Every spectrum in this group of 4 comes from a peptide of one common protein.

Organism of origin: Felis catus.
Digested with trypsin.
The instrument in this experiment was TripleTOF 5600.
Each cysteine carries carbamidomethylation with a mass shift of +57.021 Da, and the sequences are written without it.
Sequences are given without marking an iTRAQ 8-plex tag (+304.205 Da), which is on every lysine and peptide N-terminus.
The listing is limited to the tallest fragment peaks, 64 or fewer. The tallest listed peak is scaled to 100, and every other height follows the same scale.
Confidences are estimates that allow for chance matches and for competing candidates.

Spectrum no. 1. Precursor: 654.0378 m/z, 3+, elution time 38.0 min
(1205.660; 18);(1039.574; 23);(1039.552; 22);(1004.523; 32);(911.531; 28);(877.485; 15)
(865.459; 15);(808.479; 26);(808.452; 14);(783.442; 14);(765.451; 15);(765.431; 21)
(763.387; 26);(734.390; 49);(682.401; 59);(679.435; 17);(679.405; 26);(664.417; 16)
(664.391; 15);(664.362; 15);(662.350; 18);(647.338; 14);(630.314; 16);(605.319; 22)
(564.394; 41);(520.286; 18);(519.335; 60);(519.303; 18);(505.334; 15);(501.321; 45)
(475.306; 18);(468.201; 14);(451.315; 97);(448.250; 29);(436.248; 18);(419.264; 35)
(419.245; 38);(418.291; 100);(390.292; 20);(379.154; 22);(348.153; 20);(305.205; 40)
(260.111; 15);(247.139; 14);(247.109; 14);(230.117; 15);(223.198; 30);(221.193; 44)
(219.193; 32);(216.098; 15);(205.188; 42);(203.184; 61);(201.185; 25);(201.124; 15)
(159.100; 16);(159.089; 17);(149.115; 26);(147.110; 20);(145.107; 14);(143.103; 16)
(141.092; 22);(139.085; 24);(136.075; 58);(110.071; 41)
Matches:
* LTYTQQLEDLK, 99%
Matched peaks:
  451.315 y1
  564.394 y2
  679.435 y3
  808.479 y4
  418.291 b1
  519.335 b2
  682.401 b3
  783.442 b4
  911.531 b5
  1039.574 b6
  763.387 y10-NH3++
  501.321 b2-H2O
  664.391 b3-H2O
  765.451 b4-H2O
  390.292 a1
  136.075 Imm-Y

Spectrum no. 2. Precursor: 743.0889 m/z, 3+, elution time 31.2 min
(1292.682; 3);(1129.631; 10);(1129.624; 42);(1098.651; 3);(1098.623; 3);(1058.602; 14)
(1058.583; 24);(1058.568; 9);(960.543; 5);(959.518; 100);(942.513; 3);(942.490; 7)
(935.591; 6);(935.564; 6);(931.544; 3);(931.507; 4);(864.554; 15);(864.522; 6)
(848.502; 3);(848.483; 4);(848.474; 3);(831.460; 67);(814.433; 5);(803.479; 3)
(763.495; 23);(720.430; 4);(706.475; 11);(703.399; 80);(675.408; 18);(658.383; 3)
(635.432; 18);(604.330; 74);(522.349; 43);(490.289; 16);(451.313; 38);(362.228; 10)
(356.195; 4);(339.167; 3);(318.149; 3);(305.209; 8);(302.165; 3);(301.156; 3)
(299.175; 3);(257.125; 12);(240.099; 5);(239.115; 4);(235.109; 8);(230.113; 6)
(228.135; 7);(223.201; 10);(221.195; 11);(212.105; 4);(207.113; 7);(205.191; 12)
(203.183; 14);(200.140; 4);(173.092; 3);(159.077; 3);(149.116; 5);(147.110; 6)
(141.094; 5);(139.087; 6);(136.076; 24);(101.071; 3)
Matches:
* GQNVQQVAYATGALAK, 99%
Matched peaks:
  451.313 y1
  522.349 y2
  635.432 y3
  706.475 y4
  763.495 y5
  864.554 y6
  935.591 y7
  1098.651 y8
  362.228 b1
  490.289 b2
  604.330 b3
  703.399 b4
  831.460 b5
  959.518 b6
  1058.583 b7
  1129.624 b8
  1292.682 b9
  803.479 y13-H2O++
  814.433 b5-NH3
  942.490 b6-NH3
  675.408 a4
  159.077 int. TG
  173.092 int. AT
  200.140 int. VQ-CO
  228.135 int. VQ
  230.113 int. ATG
  101.071 Imm-Q
  136.076 Imm-Y
  305.209 whole tag

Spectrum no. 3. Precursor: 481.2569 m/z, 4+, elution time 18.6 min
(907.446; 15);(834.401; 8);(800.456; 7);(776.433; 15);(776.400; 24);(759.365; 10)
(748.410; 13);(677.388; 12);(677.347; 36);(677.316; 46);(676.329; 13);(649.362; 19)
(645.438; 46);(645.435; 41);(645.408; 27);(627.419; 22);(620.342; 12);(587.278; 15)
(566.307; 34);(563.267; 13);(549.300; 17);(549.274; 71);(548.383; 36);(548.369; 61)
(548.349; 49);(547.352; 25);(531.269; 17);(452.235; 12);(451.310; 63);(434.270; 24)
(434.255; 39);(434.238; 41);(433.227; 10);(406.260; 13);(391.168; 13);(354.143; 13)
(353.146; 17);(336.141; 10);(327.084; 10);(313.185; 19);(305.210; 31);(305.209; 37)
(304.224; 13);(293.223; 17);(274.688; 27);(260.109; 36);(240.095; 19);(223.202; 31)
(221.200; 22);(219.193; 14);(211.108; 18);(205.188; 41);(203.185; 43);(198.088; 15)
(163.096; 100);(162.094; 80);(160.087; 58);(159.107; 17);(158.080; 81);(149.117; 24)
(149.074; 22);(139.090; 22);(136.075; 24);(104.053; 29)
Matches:
* EDQVMQQNPPK, 99%
Matched peaks:
  451.310 y1
  548.369 y2
  274.688 y2++
  645.435 y3
  434.255 b1
  549.274 b2
  677.347 b3
  776.400 b4
  907.446 b5
  531.269 b2-H2O
  406.260 a1
  748.410 a4
  104.053 Imm-M
  305.210 whole tag

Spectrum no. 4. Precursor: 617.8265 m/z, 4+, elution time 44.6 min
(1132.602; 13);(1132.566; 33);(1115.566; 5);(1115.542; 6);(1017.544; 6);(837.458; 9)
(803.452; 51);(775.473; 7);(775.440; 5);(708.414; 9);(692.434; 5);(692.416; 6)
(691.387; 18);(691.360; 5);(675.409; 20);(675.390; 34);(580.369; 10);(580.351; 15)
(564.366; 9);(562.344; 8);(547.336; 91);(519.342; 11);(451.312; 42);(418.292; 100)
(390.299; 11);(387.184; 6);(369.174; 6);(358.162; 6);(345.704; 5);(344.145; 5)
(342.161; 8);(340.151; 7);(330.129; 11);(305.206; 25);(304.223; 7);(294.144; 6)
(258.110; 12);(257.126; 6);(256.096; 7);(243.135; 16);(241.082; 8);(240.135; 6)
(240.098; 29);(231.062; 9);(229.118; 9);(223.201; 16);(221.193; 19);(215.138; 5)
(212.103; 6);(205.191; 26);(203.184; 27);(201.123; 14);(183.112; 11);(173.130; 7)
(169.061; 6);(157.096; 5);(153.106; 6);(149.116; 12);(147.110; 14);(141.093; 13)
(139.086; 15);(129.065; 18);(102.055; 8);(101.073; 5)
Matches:
* LEQQVDDLEGSLEQEK, 99%
Matched peaks:
  451.312 y1
  580.369 y2
  708.414 y3
  837.458 y4
  418.292 b1
  547.336 b2
  675.390 b3
  803.452 b4
  1017.544 b6
  1132.566 b7
  562.344 y2-H2O
  691.387 y3-NH3
  345.704 y3-H2O++
  1115.542 b7-NH3
  390.299 a1
  519.342 a2
  183.112 int. SL-H2O
  201.123 int. SL
  229.118 int. DL
  231.062 int. DD
  330.129 int. VDD
  344.145 int. DDL
  387.184 int. LEGS
  102.055 Imm-E

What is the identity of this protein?
Myosin-7 (MYH7, A0ABI7YM36).